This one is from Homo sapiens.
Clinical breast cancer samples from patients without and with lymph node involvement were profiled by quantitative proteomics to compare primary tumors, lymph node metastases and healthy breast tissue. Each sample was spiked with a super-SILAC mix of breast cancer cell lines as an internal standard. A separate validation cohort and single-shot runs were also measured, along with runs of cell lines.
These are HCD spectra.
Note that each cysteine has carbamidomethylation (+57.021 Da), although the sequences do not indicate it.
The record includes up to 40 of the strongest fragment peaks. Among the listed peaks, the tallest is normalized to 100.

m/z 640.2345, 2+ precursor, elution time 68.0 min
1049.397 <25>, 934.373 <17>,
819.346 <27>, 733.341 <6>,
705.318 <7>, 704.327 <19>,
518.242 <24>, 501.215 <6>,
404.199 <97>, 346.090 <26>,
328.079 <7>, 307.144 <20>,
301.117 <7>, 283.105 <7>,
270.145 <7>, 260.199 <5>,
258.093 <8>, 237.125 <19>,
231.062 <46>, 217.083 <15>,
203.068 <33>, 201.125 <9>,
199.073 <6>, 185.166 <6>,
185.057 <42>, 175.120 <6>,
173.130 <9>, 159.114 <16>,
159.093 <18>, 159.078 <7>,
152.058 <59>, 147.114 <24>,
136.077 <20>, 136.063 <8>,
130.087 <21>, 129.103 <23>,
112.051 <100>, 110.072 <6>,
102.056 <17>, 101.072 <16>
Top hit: DDDDDWNPCK [secure]
Molecular formula: C51H70N14O23S
Share of listed intensity explained: 52%
From protein: Importin subunit beta-1 (KPNB1, Q14974)
Residues: 337-346
Protein's organism: Homo sapiens
Order taken from the database: none
Fragment ions:
129.103	y(1)-H2O
130.087	y(1)-NH3
147.114	y(1)
159.093	imm W
203.068	a(2)
231.062	b(2)
258.093	internal-PC
307.144	y(2)
328.079	b(3)-H2O
346.090	b(3)
404.199	y(3)
501.215	y(4)-NH3
518.242	y(4)
704.327	y(5)
819.346	y(6)
934.373	y(7)
1049.397	y(8)